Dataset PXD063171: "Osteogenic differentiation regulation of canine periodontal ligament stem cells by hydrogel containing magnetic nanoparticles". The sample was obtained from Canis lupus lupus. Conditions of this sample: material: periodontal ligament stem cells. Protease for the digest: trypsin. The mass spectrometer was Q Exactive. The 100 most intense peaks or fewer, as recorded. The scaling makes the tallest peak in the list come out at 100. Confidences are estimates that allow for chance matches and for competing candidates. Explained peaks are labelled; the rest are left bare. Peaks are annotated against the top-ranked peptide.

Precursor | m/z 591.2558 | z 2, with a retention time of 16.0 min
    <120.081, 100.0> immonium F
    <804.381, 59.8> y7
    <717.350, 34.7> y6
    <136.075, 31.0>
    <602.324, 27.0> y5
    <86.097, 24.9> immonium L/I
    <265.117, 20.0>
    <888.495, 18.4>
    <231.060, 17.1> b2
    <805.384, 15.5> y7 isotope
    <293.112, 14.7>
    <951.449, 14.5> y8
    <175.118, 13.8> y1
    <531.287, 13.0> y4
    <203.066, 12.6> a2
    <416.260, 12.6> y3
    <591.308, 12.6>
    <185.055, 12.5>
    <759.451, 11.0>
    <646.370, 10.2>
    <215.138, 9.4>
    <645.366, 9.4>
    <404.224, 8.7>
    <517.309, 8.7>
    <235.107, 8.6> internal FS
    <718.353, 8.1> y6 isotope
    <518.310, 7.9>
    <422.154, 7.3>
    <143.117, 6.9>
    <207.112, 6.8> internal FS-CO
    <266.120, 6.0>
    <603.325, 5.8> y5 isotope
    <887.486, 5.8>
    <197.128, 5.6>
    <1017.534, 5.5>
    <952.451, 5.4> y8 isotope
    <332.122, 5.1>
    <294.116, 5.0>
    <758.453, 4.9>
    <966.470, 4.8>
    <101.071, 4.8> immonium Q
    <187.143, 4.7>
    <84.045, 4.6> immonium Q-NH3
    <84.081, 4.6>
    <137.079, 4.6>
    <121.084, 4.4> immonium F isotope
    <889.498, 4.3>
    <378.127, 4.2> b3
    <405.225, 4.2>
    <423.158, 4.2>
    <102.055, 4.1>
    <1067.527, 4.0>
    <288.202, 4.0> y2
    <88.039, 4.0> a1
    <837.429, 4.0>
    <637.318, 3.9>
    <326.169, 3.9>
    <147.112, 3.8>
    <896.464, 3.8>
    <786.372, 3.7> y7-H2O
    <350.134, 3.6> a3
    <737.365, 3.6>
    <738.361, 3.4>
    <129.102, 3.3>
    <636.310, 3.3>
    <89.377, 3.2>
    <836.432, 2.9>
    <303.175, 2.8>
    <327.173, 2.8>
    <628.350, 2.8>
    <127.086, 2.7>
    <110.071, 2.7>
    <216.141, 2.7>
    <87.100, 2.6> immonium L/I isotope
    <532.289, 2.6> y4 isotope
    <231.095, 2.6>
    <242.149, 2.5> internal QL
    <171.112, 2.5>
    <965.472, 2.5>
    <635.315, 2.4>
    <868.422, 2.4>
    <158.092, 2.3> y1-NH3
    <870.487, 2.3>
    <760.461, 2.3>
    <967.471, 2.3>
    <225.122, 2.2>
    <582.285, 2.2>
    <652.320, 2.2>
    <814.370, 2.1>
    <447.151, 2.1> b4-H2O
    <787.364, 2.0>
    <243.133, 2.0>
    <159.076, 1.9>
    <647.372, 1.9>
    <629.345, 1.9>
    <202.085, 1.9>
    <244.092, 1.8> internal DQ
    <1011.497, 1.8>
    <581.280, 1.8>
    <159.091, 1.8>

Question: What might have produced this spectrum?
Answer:
- DDFSDADQLR, very strong
Probable second peptide in the scan: YEELQITAGR (2+), giving b2 at 293.11 | y3 at 303.18 | y4 at 404.22 | b3 at 422.15 | y5 at 517.31 | y6 at 645.37 | y7 at 758.45 | y8 at 887.49